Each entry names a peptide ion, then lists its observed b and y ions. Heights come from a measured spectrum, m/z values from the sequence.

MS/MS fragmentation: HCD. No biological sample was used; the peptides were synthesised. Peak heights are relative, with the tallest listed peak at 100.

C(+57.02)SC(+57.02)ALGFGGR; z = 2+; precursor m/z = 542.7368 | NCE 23
175.119	8	y1
248.070	13	b2
289.162	23	y3
408.101	8	b3
419.205	13	y8++
436.230	8	y4
479.138	14	b4
493.252	100	y5
592.222	9	b5
606.336	46	y6
677.373	42	y7
837.404	48	y8

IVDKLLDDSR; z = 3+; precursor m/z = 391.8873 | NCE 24
175.119	3	y1
213.160	11	b2
246.606	1	y4++
262.151	49	y2
303.148	1	y5++
328.187	1	b3
359.690	1	y6++
377.178	17	y3
423.738	34	y7++
456.282	15	b4
481.251	75	y8++
492.205	34	y4
530.785	100	y9++
569.366	7	b5
605.289	68	y5
718.373	63	y6
846.468	5	y7
961.495	3	y8

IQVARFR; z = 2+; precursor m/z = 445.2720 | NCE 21
175.119	48	y1
242.150	100	b2
275.166	3	y4++
322.187	12	y2
324.701	15	y5++
341.218	14	b3
388.730	50	y6++
478.288	7	y3
549.326	16	y4
568.357	11	b5
648.394	48	y5
715.425	26	b6
776.453	5	y6

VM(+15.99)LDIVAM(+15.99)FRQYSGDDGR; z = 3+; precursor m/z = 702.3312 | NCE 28
175.119	2	y1
232.140	17	y2
247.111	37	b2
347.167	12	y3
360.195	6	b3
475.222	7	b4
527.239	2	y9++
588.306	3	b5
600.773	2	y10++
606.248	1	y6
674.291	2	y11++
687.375	1	b6
709.810	23	y12++
758.412	1	b7
759.344	39	y13++
769.311	1	y7
815.886	25	y14++
873.399	45	y15++
905.447	1	b8
929.941	100	y16++
1003.459	6	y17++

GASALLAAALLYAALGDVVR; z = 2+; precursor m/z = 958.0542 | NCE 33
175.119	28	y1
216.098	3	b3
287.135	12	b4
373.256	25	y3
400.219	24	b5
488.283	17	y4
513.303	13	b6
545.304	40	y5
584.340	17	b7
655.377	24	b8
658.388	25	y6
726.414	34	b9
729.425	43	y7
800.462	52	y8
839.499	17	b10
952.583	8	b11
963.526	100	y9
1076.610	78	y10
1115.646	3	b12
1189.694	66	y11
1260.731	54	y12
1331.768	54	y13
1402.805	52	y14
1515.889	20	y15

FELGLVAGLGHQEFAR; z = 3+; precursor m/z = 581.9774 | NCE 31
175.119	12	y1
277.118	100	b2
390.202	6	b3
393.224	11	y3
422.707	9	y7++
447.224	6	b4
507.759	33	y9++
522.267	8	y4
543.278	60	y10++
592.812	58	y11++
649.354	16	y12++
650.326	15	y5
677.865	64	y13++
734.407	92	y14++
787.385	15	y6
798.928	17	y15++
844.406	42	y7
957.490	13	y8
1014.512	26	y9
1085.549	36	y10

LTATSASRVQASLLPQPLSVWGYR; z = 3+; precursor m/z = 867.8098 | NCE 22
175.119	2	y1
215.139	3	b2
338.182	1	y2
387.224	2	b4
395.204	3	y3
489.264	9	y8++
508.280	3	b10++
543.799	7	b11++
545.293	1	b6
581.283	5	y4
587.315	24	b12++
601.819	100	y10++
643.857	29	b13++
658.362	17	y11++
680.352	2	y5
700.399	36	b14++
714.904	1	y12++
748.925	2	b15++
767.383	4	y6
788.426	1	b8
812.954	3	b16++
880.468	2	y7
887.495	2	b9
977.520	36	y8
1015.553	3	b10
1086.590	2	b11
1105.579	4	y9
1108.103	1	y20++
1158.627	2	y21++
1173.622	3	b12
1194.145	3	y22++
1202.632	85	y10
1286.706	11	b13
1315.716	5	y11
1399.790	37	b14